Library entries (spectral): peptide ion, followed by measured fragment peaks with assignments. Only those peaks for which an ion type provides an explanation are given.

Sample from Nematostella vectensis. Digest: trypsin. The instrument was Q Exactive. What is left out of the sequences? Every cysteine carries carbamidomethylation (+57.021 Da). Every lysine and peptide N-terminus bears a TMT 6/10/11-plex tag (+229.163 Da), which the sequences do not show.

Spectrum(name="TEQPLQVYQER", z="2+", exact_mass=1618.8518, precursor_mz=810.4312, peaks=[(101.071, 20, "immonium Q"), (112.087, 11, "immonium R-NH3"), (136.075, 27, "immonium Y"), (158.092, 15, "y1-NH3+"), (175.118, 91, "y1+"), (230.169, 79, "intact tag"), (258.107, 7, "internal-EQ"), (287.133, 10, "y2-NH3+"), (292.127, 12, "internal-YQ"), (303.221, 21, "a1+"), (331.216, 36, "b1+"), (339.201, 26, "internal-QPL"), (415.191, 8, "y3-NH3+"), (432.218, 8, "y3+"), (432.263, 21, "a2+"), (438.269, 10, "internal-PLQV"), (442.248, 5, "b2-H2O+"), (460.258, 70, "b2+"), (560.321, 29, "a3+"), (578.254, 9, "y4-NH3+"), (588.316, 100, "b3+"), (595.280, 17, "y4+"), (685.368, 8, "b4+"), (694.347, 13, "y5+"), (770.456, 9, "a5+"), (798.451, 33, "b5+"), (822.405, 13, "y6+"), (898.514, 10, "a6+"), (926.509, 60, "b6+"), (935.488, 9, "y7+"), (1015.513, 7, "y8-NH3+"), (1025.577, 34, "b7+"), (1032.542, 98, "y8+"), (1142.590, 7, "y9-H2O+"), (1143.573, 13, "y9-NH3+"), (1160.600, 40, "y9+"), (1188.640, 13, "b8+"), (1289.642, 35, "y10+"), (1316.697, 7, "b9+")])
Chance of being right: 99%

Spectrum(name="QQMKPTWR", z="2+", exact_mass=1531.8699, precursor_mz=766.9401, peaks=[(101.071, 4, "immonium Q"), (112.087, 4, "immonium R-NH3"), (158.092, 4, "y1-NH3+"), (175.118, 43, "y1+"), (230.169, 74, "intact tag"), (330.232, 11, "a1+"), (358.227, 22, "b1+"), (361.199, 4, "y2+"), (486.286, 15, "b2+"), (542.271, 5, "y4-NH3+"), (559.296, 18, "y4+"), (586.844, 8, "b6++"), (588.330, 7, "y7++"), (617.325, 7, "b3+"), (679.883, 8, "b7++"), (757.934, 8, "precursor-H2O++"), (758.426, 100, "precursor-NH3++"), (916.556, 5, "y5+"), (946.587, 4, "a4+"), (974.581, 26, "b4+"), (1047.596, 12, "y6+"), (1158.619, 5, "y7-NH3+"), (1175.650, 18, "y7+")])
Chance of being right: 99%

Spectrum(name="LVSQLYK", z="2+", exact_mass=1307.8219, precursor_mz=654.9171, peaks=[(101.071, 2, "immonium Q"), (136.075, 2, "immonium Y"), (216.097, 3, "internal-SQ"), (230.169, 100, "intact tag"), (297.154, 2, "internal-VSQ-H2O"), (315.165, 2, "internal-VSQ"), (315.257, 30, "a1+"), (329.180, 3, "internal-SQL"), (343.252, 65, "b1+"), (376.274, 35, "y1+"), (414.325, 8, "a2+"), (428.249, 2, "internal-VSQL"), (442.320, 35, "b2+"), (501.357, 2, "a3+"), (511.341, 2, "b3-H2O+"), (529.352, 14, "b3+"), (539.336, 35, "y2+"), (629.415, 7, "a4+"), (652.419, 20, "y3+"), (657.409, 29, "b4+"), (742.499, 5, "a5+"), (762.467, 1, "y4-H2O+"), (763.450, 4, "y4-NH3+"), (770.492, 26, "b5+"), (780.477, 10, "y4+"), (849.499, 2, "y5-H2O+"), (867.508, 40, "y5+"), (905.563, 3, "a6+"), (933.555, 14, "b6+"), (948.562, 1, "y6-H2O+"), (966.576, 34, "y6+")])
Chance of being right: 99%

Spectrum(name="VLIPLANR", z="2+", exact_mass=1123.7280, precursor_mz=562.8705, peaks=[(112.087, 10, "immonium R-NH3"), (158.092, 12, "y1-NH3+"), (175.118, 62, "y1+"), (183.148, 8, "internal-IP-CO"), (186.086, 4, "internal-AN"), (211.143, 9, "internal-IP"), (230.169, 87, "intact tag"), (272.134, 16, "y2-NH3+"), (282.180, 10, "internal-PLA"), (289.160, 2, "y2+"), (301.242, 34, "a1+"), (324.226, 2, "internal-LIP"), (329.237, 50, "b1+"), (343.170, 9, "y3-NH3+"), (360.196, 4, "y3+"), (396.223, 6, "internal-PLAN"), (414.326, 4, "a2+"), (442.321, 66, "b2+"), (527.409, 7, "a3+"), (553.307, 24, "y5-NH3+"), (555.404, 100, "b3+"), (570.333, 45, "y5+"), (652.455, 4, "b4+"), (683.417, 14, "y6+"), (737.544, 4, "a5+"), (765.540, 20, "b5+"), (779.476, 2, "y7-NH3+"), (796.500, 48, "y7+"), (836.573, 7, "b6+")])
Chance of being right: 99%

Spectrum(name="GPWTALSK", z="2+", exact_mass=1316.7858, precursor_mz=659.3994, peaks=[(230.169, 100, "intact tag"), (259.195, 7, "a1+"), (287.190, 23, "b1+"), (376.274, 23, "y1+"), (384.241, 2, "b2+"), (456.220, 2, "internal-PWTA"), (463.306, 23, "y2+"), (542.326, 8, "a3+"), (570.321, 9, "b3+"), (576.389, 14, "y3+"), (643.372, 5, "a4+"), (647.426, 17, "y4+"), (650.390, 7, "precursor-H2O++"), (653.356, 2, "b4-H2O+"), (671.369, 14, "b4+"), (714.408, 2, "a5+"), (724.397, 2, "b5-H2O+"), (730.462, 2, "y5-H2O+"), (742.404, 16, "b5+"), (748.472, 16, "y5+"), (827.490, 3, "a6+"), (855.489, 14, "b6+"), (934.549, 4, "y6+"), (942.515, 5, "b7+"), (1031.604, 14, "y7+")])
Chance of being right: 99%

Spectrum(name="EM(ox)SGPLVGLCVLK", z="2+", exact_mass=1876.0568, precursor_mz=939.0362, peaks=[(133.043, 6, "immonium C(cam)"), (230.169, 100, "intact tag"), (331.217, 36, "a1+"), (359.212, 45, "b1+"), (376.275, 78, "y1+"), (442.249, 15, "b2-CH4SO+"), (489.358, 43, "y2+"), (506.247, 10, "b2+"), (529.280, 19, "b3-CH4SO+"), (586.301, 23, "b4-CH4SO+"), (588.426, 16, "y3+"), (593.279, 6, "b3+"), (650.300, 12, "b4+"), (748.456, 29, "y4+"), (796.437, 33, "b6-CH4SO+"), (832.440, 6, "a6+"), (860.433, 17, "b6+"), (861.537, 17, "y5+"), (895.505, 43, "b7-CH4SO+"), (918.561, 90, "y6+"), (952.526, 15, "b8-CH4SO+"), (959.503, 20, "b7+"), (1016.525, 8, "b8+"), (1017.630, 22, "y7+"), (1065.610, 13, "b9-CH4SO+"), (1129.609, 7, "b9+"), (1225.633, 10, "b10-CH4SO+"), (1227.766, 21, "y9+"), (1284.787, 23, "y10+"), (1289.638, 6, "b10+"), (1324.710, 13, "b11-CH4SO+"), (1371.820, 16, "y11+"), (1437.793, 14, "b12-CH4SO+"), (1454.855, 19, "y12-CH4SO+")])
Chance of being right: 99%